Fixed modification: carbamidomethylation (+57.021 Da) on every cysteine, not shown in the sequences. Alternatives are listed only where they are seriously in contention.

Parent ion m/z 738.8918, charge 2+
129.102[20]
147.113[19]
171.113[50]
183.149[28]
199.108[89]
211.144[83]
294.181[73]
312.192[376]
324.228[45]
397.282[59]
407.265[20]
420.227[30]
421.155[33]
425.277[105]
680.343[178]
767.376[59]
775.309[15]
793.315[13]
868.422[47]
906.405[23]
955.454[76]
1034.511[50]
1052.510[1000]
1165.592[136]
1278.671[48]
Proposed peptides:
#1 TPLLPSTSPYCLK, probability 0.99
Calculated monoisotopic mass: 1475.7694 Da
Precursor error: -0.2 ppm
Intensity explained: 96%
Precursor neutral mass: 1475.769 Da
Peak assignments:
y1	147.11
y3	420.23
y5	680.34
y6	767.38
y7	868.42
y8	955.45
y9	1052.51
y10	1165.59
y11	1278.67
b2	199.11
b3	312.19
b4	425.28
y1-H2O	129.10
b3-H2O	294.18
b4-H2O	407.27
a2	171.11
a4	397.28
int. PL-CO	183.15
int. PL	211.14
int. PLL	324.23
int. PYC	421.16

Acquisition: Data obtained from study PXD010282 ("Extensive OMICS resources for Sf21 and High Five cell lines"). The study covers Spodoptera frugiperda and Trichoplusia ni. The protein sample was treated with trypsin for digestion. Fragment m/z values are singly charged equivalents where a charge could be assigned, and as recorded otherwise.